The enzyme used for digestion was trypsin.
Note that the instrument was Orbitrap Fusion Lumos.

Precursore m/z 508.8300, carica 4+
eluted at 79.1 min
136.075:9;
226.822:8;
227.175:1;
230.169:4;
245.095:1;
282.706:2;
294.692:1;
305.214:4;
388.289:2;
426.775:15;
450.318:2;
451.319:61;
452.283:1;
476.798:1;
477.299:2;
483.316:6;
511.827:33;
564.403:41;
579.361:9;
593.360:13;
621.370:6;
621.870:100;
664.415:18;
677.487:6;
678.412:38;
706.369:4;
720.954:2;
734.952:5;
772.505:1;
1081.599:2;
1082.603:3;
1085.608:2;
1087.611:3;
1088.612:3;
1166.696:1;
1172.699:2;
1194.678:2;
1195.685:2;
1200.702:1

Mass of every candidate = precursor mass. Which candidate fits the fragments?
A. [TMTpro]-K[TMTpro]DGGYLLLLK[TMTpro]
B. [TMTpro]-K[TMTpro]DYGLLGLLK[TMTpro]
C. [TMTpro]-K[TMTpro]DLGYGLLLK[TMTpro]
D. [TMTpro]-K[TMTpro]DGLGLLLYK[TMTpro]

Answer: C
Matched b and y fragment ions: 8 for A, 8 for B, 11 for C and 3 for D.

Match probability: 0.99
Peak assignments: immonium Y 136.075; int(LL) 227.175; y2++ 282.706; tag ion 305.214; b2++ 426.775; y1 451.319; b3++ 483.316; b4++ 511.827; y2 564.403; b5++ 593.360; b6++ 621.870; y3 677.487; b7++ 678.412; b8++ 734.952